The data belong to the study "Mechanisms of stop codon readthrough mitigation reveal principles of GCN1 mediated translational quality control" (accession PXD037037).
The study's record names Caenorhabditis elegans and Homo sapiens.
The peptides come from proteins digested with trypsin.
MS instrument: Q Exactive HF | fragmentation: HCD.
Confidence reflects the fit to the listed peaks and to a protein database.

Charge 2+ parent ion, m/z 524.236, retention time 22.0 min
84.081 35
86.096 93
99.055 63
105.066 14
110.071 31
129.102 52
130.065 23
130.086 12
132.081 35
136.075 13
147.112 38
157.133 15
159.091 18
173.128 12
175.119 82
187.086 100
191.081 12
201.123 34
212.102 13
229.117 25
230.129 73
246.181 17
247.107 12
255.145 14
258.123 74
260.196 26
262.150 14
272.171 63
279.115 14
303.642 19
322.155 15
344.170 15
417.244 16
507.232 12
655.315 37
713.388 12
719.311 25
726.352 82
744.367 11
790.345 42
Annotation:
* 175.119 = y(1) +R
* 272.171 = y(2) +P
* 719.311 = y(7)
* 790.345 = y(8) +A
* 258.123 = b(2) +AW
* 255.145 = y(2)-NH3
* 655.315 = y(7)-CH4SO
* 726.352 = y(8)-CH4SO
* 230.129 = a(2)
* 159.091 = imm W
What it could be:
1. AWAGGM(ox)GEPR (prob. 90%)
Elemental formula: C44H66N14O14S
Calculated monoisotopic mass: 1046.4604 Da
Explained intensity: 39%
Bond coverage: 4 of 9
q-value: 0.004
Taxon: Homo sapiens
Order taken from the database: A1-W2, G4-E8